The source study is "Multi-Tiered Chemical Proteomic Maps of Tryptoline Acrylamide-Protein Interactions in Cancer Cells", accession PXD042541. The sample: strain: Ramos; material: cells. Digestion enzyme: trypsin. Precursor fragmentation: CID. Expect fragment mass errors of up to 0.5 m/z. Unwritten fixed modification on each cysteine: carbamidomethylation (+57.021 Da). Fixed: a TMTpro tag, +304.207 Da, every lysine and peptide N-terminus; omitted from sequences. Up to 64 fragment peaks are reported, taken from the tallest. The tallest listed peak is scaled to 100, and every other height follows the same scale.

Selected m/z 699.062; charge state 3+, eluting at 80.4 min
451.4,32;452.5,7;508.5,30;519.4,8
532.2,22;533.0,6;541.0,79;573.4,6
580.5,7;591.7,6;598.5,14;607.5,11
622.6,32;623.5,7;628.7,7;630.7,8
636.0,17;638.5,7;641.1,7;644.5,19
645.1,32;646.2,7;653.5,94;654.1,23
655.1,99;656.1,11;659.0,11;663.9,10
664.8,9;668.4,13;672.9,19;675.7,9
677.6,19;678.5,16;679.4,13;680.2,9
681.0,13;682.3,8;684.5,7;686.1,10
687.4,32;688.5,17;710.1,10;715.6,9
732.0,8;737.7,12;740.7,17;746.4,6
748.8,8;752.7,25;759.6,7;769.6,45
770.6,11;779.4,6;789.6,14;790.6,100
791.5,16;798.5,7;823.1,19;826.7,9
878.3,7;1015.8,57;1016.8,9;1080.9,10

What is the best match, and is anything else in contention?
AGEDIPQPTIFNGK
Chance of being right: 0.99

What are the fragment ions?
451.4 -> y1, 452.5 -> y1 13C, 508.5 -> y2, 541.0 -> y7++, 598.5 -> b9-H2O++, 607.5 -> b9++, 622.6 -> y3, 623.5 -> y3 13C, 653.5 -> y9++, 655.1 -> b10-H2O++, 663.9 -> b10++, 710.1 -> y10++, 737.7 -> b11++, 769.6 -> y4, 770.6 -> y4 13C, 790.6 -> b5, 791.5 -> b5 13C, 823.1 -> b13++ or y12-H2O++, 1015.8 -> b7, 1016.8 -> b7 13C, 1080.9 -> y7

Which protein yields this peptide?
Chromatin-remodeling ATPase INO80 (INO80, Q9ULG1), residues 504 to 517.